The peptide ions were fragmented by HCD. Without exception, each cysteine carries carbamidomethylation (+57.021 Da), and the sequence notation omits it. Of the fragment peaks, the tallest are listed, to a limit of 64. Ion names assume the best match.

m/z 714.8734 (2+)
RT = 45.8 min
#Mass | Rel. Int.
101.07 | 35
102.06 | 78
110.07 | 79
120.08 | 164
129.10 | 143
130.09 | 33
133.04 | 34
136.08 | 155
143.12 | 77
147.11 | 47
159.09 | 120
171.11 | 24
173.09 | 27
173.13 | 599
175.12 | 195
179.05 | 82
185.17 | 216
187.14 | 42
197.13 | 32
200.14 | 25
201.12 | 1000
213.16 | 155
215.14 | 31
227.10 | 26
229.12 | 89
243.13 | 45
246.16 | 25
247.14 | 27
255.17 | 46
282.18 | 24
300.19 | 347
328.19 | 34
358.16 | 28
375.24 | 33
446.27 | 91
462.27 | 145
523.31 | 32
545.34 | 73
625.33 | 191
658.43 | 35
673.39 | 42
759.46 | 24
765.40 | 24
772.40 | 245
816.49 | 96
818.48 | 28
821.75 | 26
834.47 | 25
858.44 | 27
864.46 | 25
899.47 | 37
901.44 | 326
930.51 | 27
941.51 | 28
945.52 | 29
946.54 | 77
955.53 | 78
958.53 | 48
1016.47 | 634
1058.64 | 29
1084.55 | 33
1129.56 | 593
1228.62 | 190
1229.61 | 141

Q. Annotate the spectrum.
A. 175.12 y1 +R, 375.24 y3 +SL, 462.27 y4 +S, 625.33 y5 +Y, 772.40 y6 +F, 901.44 y7 +E, 1016.47 y8 +D, 1129.56 y9 +L, 1228.62 y10 +V, 201.12 b2 +SL, 300.19 b3 +V, 282.18 b3-H2O, 173.13 a2, 185.17 internal LV-CO, 213.16 internal LV, 229.12 internal LD, 328.19 internal VLD, 358.16 internal LDE, 102.06 imm E, 120.08 imm F, 136.08 imm Y

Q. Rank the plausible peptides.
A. SLVLDEFYSSLR, probability 0.99